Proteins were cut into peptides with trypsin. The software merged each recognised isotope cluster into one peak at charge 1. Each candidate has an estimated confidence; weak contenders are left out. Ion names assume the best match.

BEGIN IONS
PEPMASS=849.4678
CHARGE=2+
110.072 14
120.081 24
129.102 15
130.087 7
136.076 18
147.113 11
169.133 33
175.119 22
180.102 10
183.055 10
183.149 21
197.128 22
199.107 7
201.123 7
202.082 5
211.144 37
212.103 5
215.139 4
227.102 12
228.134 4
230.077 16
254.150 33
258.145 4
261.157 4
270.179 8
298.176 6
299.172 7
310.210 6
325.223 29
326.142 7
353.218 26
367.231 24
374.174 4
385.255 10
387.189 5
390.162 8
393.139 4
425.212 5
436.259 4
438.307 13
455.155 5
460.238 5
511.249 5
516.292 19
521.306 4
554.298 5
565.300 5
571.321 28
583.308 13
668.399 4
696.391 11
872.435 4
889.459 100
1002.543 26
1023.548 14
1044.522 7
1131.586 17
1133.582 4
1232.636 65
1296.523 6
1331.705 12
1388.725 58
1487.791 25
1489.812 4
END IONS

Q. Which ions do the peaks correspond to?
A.
ion	m/z
y7	889.459
y10	1232.636
y12	1388.725
b2	211.144
internal PV-CO	169.133
internal PVG	254.150
y8	1002.543
internal PVGV	353.218
y13	1487.791
b4	367.231
Imm-F	120.081
internal PV	197.128
y1	175.119
a2	183.149
y4	516.292
y9	1131.586
internal PVGVTE	583.308
y11	1331.705
b7	696.391
y3	385.255
internal VT	201.123
b3	310.210
internal GVTE	387.189
internal PFE	374.174
y7-NH3	872.435
a7	668.399
internal GVT	258.145

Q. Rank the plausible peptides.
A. IPVGVTEIPFEMPLR 99%

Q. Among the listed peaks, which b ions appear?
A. b2, b3, b4 and b7.